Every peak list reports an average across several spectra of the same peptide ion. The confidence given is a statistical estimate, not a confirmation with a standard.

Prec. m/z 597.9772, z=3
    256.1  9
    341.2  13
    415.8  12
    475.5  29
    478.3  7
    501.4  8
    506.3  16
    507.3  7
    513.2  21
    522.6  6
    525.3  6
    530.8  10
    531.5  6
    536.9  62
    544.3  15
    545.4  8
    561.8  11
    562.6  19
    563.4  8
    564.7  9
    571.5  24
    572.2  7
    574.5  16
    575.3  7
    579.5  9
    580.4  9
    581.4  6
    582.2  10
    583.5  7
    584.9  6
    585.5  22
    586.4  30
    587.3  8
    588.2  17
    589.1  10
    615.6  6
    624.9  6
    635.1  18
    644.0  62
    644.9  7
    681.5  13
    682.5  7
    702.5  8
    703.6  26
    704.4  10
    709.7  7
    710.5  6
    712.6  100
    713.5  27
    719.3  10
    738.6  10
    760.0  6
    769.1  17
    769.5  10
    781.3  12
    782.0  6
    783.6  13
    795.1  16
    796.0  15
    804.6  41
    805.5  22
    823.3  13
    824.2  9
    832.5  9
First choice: ALALHGTC[+57.0215]TGEHGIGLGK - 99%
Modified residues: carbamidomethylation on C8 | Calculated mass: 1790.9098 Da | Matched intensity: 40% | Bonds covered: 9 of 17
Fragment ions: 712.6 (y14 2+) | 536.9 (y16 3+) | 644.0 (y13 2+) | 804.6 (y16 2+) | 769.1 (y15 2+) | 795.1 (b16 2+) | 506.3 (b5) | 544.3 (y6) | 681.5 (y7) | 341.2 (y7 2+ or a4) | 738.6 (b15 2+) | 564.7 (y11 2+) | 256.1 (b3) | 682.5 (y7 isotope) | 624.9 (b12 2+)

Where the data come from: This one is from Rattus norvegicus. Fragmentation was carried out by CID. Fragment m/z values are accurate only to about 0.5.